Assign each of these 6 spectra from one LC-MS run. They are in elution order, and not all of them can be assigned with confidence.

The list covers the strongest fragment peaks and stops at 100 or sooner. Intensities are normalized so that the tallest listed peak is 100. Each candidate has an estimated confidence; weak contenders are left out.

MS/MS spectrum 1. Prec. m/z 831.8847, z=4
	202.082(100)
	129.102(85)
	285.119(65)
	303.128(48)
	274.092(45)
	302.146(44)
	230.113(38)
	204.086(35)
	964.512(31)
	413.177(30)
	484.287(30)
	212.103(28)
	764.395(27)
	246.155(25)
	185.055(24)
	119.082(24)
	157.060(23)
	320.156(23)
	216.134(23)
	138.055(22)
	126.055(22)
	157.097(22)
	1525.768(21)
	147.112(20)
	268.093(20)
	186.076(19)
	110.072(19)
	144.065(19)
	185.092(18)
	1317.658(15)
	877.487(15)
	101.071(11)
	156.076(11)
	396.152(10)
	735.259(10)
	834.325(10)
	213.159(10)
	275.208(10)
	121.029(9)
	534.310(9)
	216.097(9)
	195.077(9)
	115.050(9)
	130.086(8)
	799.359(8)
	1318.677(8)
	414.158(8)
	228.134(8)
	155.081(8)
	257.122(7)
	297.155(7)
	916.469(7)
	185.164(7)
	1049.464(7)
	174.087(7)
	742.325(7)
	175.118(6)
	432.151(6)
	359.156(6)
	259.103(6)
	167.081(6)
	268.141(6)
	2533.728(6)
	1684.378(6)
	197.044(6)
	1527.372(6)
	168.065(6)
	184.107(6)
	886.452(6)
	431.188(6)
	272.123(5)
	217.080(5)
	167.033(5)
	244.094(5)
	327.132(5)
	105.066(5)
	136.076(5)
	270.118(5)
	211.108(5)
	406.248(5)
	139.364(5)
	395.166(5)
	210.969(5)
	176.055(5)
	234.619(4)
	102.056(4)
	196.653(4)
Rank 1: SNTQPSSC(+57.02)SSEVSKPDGAGEGPAQSLTEQMKK with an M+2 precursor
Confidence: good
Competing matches: none
Modifications: carbamidomethylation on C8
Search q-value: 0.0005
Labelled peaks: imm. Q at 101.071, imm. E at 102.056, y1-H2O at 129.102, y1-NH3 at 130.086, y1 at 147.112, a2 at 174.087, b2-NH3 at 185.055, b2 at 202.082, DGA internal at 244.094, PSS internal at 272.123, y2 at 275.208, b3-H2O at 285.119, PAQ internal at 297.155, b3 at 303.128, TEQ internal at 359.156, y3 at 406.248, b4-H2O at 413.177, b4-NH3 at 414.158, b4 at 431.188, PSSC(+57.02) internal at 432.151, y4 at 534.310, y6 at 764.395, y7 at 877.487, y8 at 964.512, y12 at 1317.658

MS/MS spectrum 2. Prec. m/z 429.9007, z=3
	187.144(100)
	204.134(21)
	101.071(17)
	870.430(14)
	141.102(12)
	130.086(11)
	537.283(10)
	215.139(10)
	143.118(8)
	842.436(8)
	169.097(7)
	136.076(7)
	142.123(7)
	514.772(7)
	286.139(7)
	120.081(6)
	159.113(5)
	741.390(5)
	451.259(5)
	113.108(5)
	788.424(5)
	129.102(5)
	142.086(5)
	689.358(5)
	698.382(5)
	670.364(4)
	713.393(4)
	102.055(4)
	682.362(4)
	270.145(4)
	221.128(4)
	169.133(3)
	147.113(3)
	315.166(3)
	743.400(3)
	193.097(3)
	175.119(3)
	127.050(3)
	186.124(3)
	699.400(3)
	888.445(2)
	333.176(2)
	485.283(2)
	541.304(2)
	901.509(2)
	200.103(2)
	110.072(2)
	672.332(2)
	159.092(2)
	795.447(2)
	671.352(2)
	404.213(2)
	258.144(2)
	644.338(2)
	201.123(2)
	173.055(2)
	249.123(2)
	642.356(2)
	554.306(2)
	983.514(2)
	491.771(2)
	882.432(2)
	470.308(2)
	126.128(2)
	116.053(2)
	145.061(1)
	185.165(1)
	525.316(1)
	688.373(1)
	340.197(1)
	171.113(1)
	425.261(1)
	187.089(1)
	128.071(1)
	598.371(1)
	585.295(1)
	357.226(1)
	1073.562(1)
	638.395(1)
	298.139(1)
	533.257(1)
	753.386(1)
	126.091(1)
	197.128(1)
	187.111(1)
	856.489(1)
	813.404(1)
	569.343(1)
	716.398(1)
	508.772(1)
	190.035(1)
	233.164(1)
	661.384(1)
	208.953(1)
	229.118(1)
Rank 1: TLGDLVREAE(+57.02)K
Confidence: tentative
Competing matches: TLGDLVREAEK(+57.02) - speculative
Localization is not certain.
Labelled peaks (first sequence): imm. E at 102.055, y1-H2O at 129.102, y1-NH3 at 130.086, y1 at 147.113, a2 at 187.144, b2-H2O at 197.128, b2 at 215.139, LGD internal at 286.139, y2-H2O at 315.166, y2 at 333.176, y3 at 404.213, y7²⁺ at 451.259, y8²⁺ at 508.772, y4 at 533.257, y9²⁺ at 537.283, y5-H2O at 671.352, y5-NH3 at 672.332, y5 at 689.358, y6 at 788.424, y7 at 901.509, y9 at 1073.562

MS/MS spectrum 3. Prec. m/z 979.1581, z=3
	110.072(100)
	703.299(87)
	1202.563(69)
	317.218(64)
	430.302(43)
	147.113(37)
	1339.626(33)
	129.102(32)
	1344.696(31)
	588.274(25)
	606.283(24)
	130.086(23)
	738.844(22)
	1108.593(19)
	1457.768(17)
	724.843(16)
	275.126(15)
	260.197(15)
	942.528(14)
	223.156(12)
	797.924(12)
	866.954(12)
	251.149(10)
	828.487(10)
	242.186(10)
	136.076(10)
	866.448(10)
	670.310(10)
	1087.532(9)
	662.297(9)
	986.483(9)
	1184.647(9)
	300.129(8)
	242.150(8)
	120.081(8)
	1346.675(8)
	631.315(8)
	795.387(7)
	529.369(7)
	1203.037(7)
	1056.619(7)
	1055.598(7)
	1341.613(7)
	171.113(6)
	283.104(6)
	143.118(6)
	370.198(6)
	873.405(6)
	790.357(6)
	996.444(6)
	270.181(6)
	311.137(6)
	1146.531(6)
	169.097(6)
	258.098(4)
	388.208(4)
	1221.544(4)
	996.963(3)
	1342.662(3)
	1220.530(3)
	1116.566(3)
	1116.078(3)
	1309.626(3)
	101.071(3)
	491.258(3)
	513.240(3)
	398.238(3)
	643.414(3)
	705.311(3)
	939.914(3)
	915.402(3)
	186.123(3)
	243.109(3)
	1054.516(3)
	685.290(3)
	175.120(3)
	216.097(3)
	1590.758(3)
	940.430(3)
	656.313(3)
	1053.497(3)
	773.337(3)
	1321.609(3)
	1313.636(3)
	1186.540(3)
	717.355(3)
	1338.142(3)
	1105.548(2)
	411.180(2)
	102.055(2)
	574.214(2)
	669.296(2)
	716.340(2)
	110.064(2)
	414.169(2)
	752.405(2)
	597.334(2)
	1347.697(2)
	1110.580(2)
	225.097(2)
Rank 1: DSSAARN(+0.98)GLLTDHHIC(+57.02)EINGQNVIGLK with an M+2 precursor
Confidence: good
Competing matches: none
Modifications: deamidation on N7 and carbamidomethylation on C16
Labelled peaks: imm. Q at 101.071, imm. E at 102.055, imm. H at 110.072, y1-H2O at 129.102, y1-NH3 at 130.086, GL-CO internal at 143.118, y1 at 147.113, GL internal at 171.113, HI-CO internal at 223.156, y2-H2O at 242.186, QN internal at 243.109, HI internal at 251.149, y2 at 260.197, VIG internal at 270.181, HH internal at 275.126, NGQ internal at 300.129, y3 at 317.218, HHI internal at 388.208, HIC(+57.02) internal at 411.180, b5-H2O at 414.169, y4 at 430.302, y5 at 529.369, b6 at 588.274, y6 at 643.414, b13²⁺ at 670.310, b7-H2O at 685.290, b7 at 703.299, b14²⁺ at 738.844, b15²⁺ at 795.387, y14²⁺ at 797.924, y8 at 828.487, y15²⁺ at 866.448, y15²⁺+i at 866.954, b9 at 873.405, b17²⁺ at 939.914, y9 at 942.528, b10 at 986.483, b19²⁺ at 1053.497, b11 at 1087.532, y20²⁺ at 1116.078, y11 at 1184.647, b12 at 1202.563, b22²⁺ at 1203.037, b13-H2O at 1321.609, b13 at 1339.626, y12 at 1344.696, y13 at 1457.768

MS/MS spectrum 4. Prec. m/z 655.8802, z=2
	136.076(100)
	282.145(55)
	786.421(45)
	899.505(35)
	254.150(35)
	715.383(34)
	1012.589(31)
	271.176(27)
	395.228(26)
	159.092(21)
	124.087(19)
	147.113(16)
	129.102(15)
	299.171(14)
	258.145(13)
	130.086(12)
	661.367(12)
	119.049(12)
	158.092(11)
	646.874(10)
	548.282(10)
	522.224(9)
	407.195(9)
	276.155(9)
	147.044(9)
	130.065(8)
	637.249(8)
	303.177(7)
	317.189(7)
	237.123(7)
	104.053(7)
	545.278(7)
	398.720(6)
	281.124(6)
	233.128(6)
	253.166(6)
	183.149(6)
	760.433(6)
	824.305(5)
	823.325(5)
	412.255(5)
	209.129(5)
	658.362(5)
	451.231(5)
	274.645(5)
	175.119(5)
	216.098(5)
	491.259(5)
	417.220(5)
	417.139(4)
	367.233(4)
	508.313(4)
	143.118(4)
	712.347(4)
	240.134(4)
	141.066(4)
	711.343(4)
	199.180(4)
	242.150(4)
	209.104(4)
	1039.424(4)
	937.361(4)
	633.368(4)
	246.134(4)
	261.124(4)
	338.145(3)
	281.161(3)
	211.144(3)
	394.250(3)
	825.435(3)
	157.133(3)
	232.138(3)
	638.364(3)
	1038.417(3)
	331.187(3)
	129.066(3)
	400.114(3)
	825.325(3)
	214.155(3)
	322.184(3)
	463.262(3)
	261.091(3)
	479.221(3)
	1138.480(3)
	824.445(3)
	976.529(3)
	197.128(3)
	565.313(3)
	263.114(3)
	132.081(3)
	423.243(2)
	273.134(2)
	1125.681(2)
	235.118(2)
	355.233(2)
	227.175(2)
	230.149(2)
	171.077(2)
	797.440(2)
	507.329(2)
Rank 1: (+57.02)-QLLLAGLQNAGR
Confidence: speculative
Competing matches: none
Labelled peaks: a1 at 158.092, y1 at 175.119, y2 at 232.138, LAG internal at 242.150, a2 at 271.176, b2-H2O at 281.161, b2-NH3 at 282.145, b2 at 299.171, y3 at 303.177, LLAG internal at 355.233, b3-NH3 at 395.228, b3 at 412.255, y4 at 417.220, b4-H2O at 507.329, b4-NH3 at 508.313, y5 at 545.278, precursor-H2O²⁺ at 646.874, y6 at 658.362, y7 at 715.383, y8 at 786.421, y9 at 899.505, y10 at 1012.589, y11 at 1125.681

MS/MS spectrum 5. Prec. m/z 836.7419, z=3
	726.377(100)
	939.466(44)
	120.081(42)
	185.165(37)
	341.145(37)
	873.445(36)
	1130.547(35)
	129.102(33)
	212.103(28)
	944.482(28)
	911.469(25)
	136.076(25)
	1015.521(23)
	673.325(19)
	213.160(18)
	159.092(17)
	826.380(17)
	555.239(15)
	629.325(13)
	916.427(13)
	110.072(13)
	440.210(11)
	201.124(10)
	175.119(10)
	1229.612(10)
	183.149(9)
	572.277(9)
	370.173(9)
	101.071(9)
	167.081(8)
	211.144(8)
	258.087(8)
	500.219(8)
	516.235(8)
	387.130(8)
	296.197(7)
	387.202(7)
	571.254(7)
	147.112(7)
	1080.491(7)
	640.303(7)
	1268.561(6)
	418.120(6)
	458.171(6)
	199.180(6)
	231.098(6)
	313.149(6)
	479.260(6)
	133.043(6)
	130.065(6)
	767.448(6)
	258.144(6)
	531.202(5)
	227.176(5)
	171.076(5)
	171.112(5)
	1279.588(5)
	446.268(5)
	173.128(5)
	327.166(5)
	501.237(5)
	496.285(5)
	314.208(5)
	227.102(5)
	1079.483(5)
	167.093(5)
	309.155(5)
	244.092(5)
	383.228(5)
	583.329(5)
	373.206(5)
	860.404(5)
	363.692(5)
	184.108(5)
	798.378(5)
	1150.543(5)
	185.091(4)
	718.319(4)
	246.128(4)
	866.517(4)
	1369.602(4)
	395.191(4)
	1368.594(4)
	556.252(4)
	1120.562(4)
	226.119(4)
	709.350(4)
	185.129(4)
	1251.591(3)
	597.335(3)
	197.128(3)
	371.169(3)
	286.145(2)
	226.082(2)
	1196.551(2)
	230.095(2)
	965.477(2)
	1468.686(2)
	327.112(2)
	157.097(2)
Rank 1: GNDGRPTQLPNEVDAAFPLERPD
Confidence: firm
Competing matches: none
Modifications: none
Mass error: -0.1 ppm
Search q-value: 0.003
Labelled peaks: imm. Q at 101.071, imm. F at 120.081, LP-CO internal at 183.149, PN-CO internal at 184.108, LP internal at 211.144, PN internal at 212.103, NE-H2O internal at 226.082, y2 at 231.098, NE internal at 244.092, PTQ-H2O internal at 309.155, PTQ internal at 327.166, b7-NH3²⁺ at 341.145, y6²⁺ at 363.692, y3-NH3 at 370.173, y3 at 387.202, PLER internal at 496.285, b5 at 500.219, y4 at 516.235, PNEVD internal at 555.239, y5 at 629.325, b12²⁺ at 640.303, y6-NH3 at 709.350, y6 at 726.377, b8 at 826.380, y7 at 873.445, a9 at 911.469, b9 at 939.466, y8 at 944.482, y9 at 1015.521, y10 at 1130.547, y11 at 1229.612, b12 at 1279.588

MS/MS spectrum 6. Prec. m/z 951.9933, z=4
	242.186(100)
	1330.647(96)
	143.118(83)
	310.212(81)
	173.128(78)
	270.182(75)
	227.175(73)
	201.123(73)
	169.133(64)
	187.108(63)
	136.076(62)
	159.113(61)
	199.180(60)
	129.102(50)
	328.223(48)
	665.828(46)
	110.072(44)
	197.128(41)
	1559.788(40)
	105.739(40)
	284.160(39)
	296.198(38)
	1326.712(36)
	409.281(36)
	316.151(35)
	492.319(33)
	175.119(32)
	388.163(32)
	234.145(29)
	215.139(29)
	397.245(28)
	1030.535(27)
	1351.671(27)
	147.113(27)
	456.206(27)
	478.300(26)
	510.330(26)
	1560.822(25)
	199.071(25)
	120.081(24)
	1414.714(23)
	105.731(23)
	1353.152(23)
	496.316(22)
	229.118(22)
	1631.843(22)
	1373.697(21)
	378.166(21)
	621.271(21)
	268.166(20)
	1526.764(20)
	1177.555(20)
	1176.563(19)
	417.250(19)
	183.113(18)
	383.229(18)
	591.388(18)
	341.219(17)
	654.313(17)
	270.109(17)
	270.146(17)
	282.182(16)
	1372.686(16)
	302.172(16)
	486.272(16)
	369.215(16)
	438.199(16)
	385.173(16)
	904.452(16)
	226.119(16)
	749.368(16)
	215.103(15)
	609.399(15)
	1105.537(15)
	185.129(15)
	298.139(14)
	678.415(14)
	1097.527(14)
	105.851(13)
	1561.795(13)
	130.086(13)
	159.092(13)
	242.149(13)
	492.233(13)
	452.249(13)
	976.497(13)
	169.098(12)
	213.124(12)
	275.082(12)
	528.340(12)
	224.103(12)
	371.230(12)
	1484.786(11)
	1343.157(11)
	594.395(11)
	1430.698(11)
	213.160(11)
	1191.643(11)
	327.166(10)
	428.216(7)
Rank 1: LLTVTVSVESAPVVENDIHNGTPVPQENIKEEESK with an M+3 precursor
Confidence: good
Competing matches: none
Modifications: none
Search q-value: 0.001
Labelled peaks: imm. H at 110.072, y1-H2O at 129.102, y1-NH3 at 130.086, y1 at 147.113, a2 at 199.180, b2 at 227.175, y2 at 234.145, APV internal at 268.166, TVT-H2O internal at 284.160, PVV internal at 296.198, SVE-H2O internal at 298.139, TVT internal at 302.172, b3-H2O at 310.212, SVE internal at 316.151, b3 at 328.223, IKE internal at 371.230, ESAP internal at 385.173, b4-H2O at 409.281, y4 at 492.233, b5-H2O at 510.330, b5 at 528.340, b6-H2O at 609.399, y5 at 621.271, PVVEND internal at 654.313, y11²⁺ at 665.828, y6 at 749.368, y8 at 976.497, y9 at 1105.537, y11 at 1330.647, y24-NH3²⁺ at 1343.157, y24²⁺ at 1351.671, y26²⁺ at 1430.698, y13 at 1526.764

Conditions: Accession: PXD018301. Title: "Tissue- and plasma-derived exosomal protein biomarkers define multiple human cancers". The study covers Homo sapiens and Mus musculus. The study profiles the proteome of exosomes and exomeres from cancer cell lines, tissue explants, plasma and other bodily fluids to find pan-exosome markers and cancer-specific exosomal protein biomarkers. Experimental condition: strain: Pan02 (pancreatic cancer cell line); material: exosomes from cell culture supernatant; extract: sequential ultracentrifugation, tryptic digest. Proteins were digested with trypsin. Fragmentation: HCD.